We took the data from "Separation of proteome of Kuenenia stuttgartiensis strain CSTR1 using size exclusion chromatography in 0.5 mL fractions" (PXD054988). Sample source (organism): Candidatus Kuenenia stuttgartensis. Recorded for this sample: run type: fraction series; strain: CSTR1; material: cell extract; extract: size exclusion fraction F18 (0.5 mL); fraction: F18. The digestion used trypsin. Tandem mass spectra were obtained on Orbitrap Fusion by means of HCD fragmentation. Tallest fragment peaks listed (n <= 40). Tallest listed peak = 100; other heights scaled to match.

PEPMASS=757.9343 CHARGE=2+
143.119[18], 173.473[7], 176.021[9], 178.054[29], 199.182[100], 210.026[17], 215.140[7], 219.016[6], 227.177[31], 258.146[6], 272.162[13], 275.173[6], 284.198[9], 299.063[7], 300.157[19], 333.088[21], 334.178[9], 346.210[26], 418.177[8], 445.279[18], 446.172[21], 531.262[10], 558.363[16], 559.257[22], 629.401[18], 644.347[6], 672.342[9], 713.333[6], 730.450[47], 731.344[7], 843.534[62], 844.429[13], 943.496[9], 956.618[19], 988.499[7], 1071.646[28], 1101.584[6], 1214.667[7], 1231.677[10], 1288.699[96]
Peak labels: a2 (199.18), internal IT (215.14), b2 (227.18), y2-NH3 (258.15), y2 (275.17), b3 (284.20), internal GC[Carbamidomethyl]D (333.09), y3 (346.21), y4 (445.28), internal IGC[Carbamidomethyl]D (446.17), a5 (531.26), y5 (558.36), b5 (559.26), y6 (629.40), a6 (644.35), b6 (672.34), y7 (730.45), y8 (843.53), y9 (956.62), y10 (1071.65), y11 (1231.68), y12 (1288.70)
Match: IIGC[Carbamidomethyl]DIITALVAQK, 99%
Monoisotopic mass: 1513.8538 Da
Backbone bonds with an ion: 11 of 13
Source protein: Phosphomannomutase (MANB, Q1Q013)
Stretches of unproven order: Q13-K14